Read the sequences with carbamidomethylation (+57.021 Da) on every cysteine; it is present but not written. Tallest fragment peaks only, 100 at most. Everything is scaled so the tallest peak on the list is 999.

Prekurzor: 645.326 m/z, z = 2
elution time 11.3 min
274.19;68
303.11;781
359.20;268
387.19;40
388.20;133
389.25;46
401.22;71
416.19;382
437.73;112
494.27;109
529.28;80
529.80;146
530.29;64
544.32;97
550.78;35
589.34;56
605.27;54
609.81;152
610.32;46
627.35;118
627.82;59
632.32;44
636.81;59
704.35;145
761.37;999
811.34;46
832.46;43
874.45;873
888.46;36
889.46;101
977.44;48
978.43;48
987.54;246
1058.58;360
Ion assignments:
359.20 y3
544.32 y5
704.35 y6
761.37 y7
874.45 y8
437.73 y8^2
987.54 y9
494.27 y9^2
1058.58 y10
529.80 y10^2
609.81 y11^2
303.11 b3
416.19 b4
529.28 b5
388.20 a4
636.81 precursor-17^2
Peptide: ACAIIGCGKPSR
Assignment confidence: 99%
Elemental formula: C52H92N18O16S2
Explained intensity: 83%
Observed mass: 1288.637 Da

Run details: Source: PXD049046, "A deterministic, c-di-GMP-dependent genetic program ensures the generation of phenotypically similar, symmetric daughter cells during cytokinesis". Source organism: Myxococcus xanthus. Protease used: trypsin. MS/MS on Orbitrap Exploris 480, fragmentation by HCD.